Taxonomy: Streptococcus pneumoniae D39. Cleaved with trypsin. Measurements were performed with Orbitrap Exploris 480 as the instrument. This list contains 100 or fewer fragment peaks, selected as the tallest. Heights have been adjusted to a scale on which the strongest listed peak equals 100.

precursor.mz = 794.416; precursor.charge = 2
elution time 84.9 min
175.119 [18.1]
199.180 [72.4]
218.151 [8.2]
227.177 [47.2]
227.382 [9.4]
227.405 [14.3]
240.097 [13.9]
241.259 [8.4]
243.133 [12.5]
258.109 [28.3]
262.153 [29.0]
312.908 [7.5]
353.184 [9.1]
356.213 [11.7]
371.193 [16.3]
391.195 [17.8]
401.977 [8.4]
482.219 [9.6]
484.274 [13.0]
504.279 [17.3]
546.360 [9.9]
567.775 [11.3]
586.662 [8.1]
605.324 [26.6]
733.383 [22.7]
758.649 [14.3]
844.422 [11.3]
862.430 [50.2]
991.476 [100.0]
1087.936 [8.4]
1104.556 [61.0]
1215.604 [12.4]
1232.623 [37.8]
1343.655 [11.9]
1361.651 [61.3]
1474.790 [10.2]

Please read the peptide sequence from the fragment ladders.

The precursor ion at m/z 794.416 carries charge 2+, so its neutral mass is 1586.817 Da.

y series from the C-terminal end, starting value H2O + H+ (19.018):
y1 175.119: +156.101 = R
y2 262.153: +87.034 = S
y3 391.195: +129.042 = E
y4 504.279: +113.084 = L/I
y5 605.324: +101.045 = T
y6 733.383: +128.059 = Q
y7 862.430: +129.047 = E
y8 991.476: +129.046 = E
y9 1104.556: +113.080 = L/I
y10 1232.623: +128.067 = Q
y11 1361.651: +129.028 = E
Subtract the last y ion from the whole peptide (MH+): 226.17 = maybe L/I + L/I

b series, reading in from the N-terminus, initial value a proton (1.007):
b2 227.177: +226.170 = maybe L/I + L/I
b3 356.213: +129.036 = E
b4 484.274: +128.061 = Q

What the steps support is <gap 226.170>EQLEEQTLESR; they leave the rest open. I and L are not distinguished.

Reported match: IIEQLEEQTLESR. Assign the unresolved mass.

226.170 Da is II, whose residues add up to 226.168.
Peptide mass: 1586.815 Da (calculated).

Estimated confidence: 0.99
What each peak is:
175.119: y1
199.180: a2
227.177: b2
240.097: internal EQ-18
243.133: internal IE
258.109: internal EQ
262.153: y2
353.184: internal IEQ-18
356.213: b3
371.193: internal IEQ
391.195: y3
484.274: b4
504.279: y4
605.324: y5
733.383: y6
844.422: y7-18
862.430: y7
991.476: y8
1104.556: y9
1215.604: y10-17
1232.623: y10
1343.655: y11-18
1361.651: y11